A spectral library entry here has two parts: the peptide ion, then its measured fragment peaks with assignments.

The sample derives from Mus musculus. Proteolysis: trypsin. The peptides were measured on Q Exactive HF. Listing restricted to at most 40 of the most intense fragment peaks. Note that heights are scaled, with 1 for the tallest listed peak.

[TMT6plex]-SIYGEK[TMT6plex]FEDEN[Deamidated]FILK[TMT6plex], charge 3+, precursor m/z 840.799
120.081: 0.080 imm. F
136.076: 0.092 imm. Y
159.133: 0.057
173.150: 0.035
175.156: 0.066
176.160: 0.103
188.160: 0.157
212.443: 0.107
218.150: 0.039
219.147: 0.036
230.170: 1.000 cleaved tag
273.212: 0.037
289.207: 0.096 a1
301.207: 0.076
317.202: 0.269 b1
376.275: 0.492 y1
402.291: 0.132 a2
430.286: 0.205 b2
471.312: 0.046
489.360: 0.240 y2
568.839: 0.051 b6(2+)
593.350: 0.058 b3
602.444: 0.102 y3
650.371: 0.043 b4
707.396: 0.037 int YGEK[TMT6plex]
749.512: 0.369 y4
751.418: 0.041 a5
764.408: 0.184 b9(2+)
779.414: 0.106 b5
796.439: 0.045
828.929: 0.037 b10(2+)
864.540: 0.069 y5
886.442: 0.110 b11(2+)
886.944: 0.136 b11(2+) isotope
959.979: 0.036 b12(2+)
993.584: 0.037 y6
1370.685: 0.065
1522.882: 0.090
1523.880: 0.095
1614.755: 0.054
Confidence: firm